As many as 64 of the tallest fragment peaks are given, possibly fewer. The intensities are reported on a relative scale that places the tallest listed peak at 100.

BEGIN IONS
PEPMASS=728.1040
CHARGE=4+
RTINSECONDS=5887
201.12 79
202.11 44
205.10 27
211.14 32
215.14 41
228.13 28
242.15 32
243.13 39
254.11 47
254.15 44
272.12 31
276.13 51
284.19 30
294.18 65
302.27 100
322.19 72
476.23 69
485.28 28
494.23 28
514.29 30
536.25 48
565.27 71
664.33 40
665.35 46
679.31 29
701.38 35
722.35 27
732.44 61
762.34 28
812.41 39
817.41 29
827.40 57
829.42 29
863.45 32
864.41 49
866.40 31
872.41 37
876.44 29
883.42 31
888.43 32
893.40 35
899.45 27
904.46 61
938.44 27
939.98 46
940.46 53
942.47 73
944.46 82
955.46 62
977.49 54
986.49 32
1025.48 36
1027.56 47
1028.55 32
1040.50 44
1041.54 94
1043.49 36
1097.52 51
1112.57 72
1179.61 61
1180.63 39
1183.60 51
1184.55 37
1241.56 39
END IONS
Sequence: QVM[+15.9949]REDAATAFFSLTQAAQYVAGDFR, probability 90%
Modified residues: oxidation on M3; Molecular formula: C128H193N35O41S; Calculated monoisotopic mass: 2908.3814 Da; Precursor error: +1.9 ppm; Protein: Uncharacterized protein (Esi_0016_0133, D7FLL6); Residues: 53-78
Ion assignments: 322.19 is y2+ +FR, 494.23 is y4+ +GD, 565.27 is y5+ +A, 664.33 is y6+ +V, 827.40 is y7+ +Y, 955.46 is y8+ +Q, 1097.52 is y10+ +AA, 228.13 is b2+ +QV, 942.47 is b17++, 476.23 is y4-H2O+, 938.44 is y8-NH3+, 536.25 is b10-H2O++

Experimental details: Species: Ectocarpus siliculosus. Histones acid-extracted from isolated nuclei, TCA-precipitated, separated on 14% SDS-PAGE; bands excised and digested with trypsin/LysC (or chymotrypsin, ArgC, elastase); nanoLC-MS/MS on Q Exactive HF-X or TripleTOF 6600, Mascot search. Experimental condition: strain: Ec32; material: histones from isolated nuclei; extract: acid-extracted histones, SDS-PAGE gel band, protease digest. Proteolysis: trypsin. Tandem mass spectra were obtained on Q Exactive HF-X by means of HCD fragmentation.